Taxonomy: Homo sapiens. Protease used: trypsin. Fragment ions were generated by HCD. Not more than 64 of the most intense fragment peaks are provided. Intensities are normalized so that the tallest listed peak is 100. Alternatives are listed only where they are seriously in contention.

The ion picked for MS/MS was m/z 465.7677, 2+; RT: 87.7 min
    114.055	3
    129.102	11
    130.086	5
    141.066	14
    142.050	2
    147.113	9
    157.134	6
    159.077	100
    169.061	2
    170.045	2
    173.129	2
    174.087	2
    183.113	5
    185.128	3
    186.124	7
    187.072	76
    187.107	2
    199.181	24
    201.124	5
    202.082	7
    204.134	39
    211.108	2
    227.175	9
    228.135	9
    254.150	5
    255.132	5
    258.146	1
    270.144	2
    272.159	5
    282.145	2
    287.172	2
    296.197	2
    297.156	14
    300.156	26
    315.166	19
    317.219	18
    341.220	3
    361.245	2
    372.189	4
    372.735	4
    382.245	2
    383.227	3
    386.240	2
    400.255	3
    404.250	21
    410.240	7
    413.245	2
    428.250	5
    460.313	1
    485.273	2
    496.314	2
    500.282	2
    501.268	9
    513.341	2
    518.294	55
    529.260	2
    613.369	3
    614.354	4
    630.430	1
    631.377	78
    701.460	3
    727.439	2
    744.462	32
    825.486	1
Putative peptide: DALLNSLGK
Assignment confidence: very high
Could also be: none found
PTMs: none
Chemical formula: C40H71N11O14
Calculated mass: 929.5182 Da
Explained intensity: 90%
Protein: Aldo-keto reductase family 1 member D1 (AKR1D1, P51857)
Location: 241-249
Species: Homo sapiens
Precursor neutral mass: 929.521 Da
Peak labels: y1+ (147.11); y2+ (204.13); y3+ (317.22); y4+ (404.25); y5+ (518.29); y6+ (631.38); y7+ (744.46); y7++ (372.74); b2+ (187.07); b3+ (300.16); y1-H2O+ (129.10); y1-NH3+ (130.09); y2-H2O+ (186.12); y2-NH3+ (187.11); y4-H2O+ (386.24); y5-H2O+ (500.28); y5-NH3+ (501.27); y6-H2O+ (613.37); y6-NH3+ (614.35); y7-NH3+ (727.44); b2-H2O+ (169.06); b3-H2O+ (282.15); a2+ (159.08); a3+ (272.16); internal-AL-CO (157.13); internal-SL-CO (173.13); internal-NS-CO (174.09); internal-SL-H2O (183.11); internal-AL (185.13); internal-LL-CO (199.18); internal-SL (201.12); internal-NS (202.08); internal-LL (227.18); internal-LN (228.14); internal-SLG (258.15); internal-LNS-H2O (297.16); internal-LNS (315.17); internal-LLN (341.22); internal-NSLG (372.19); internal-LLNS (428.25)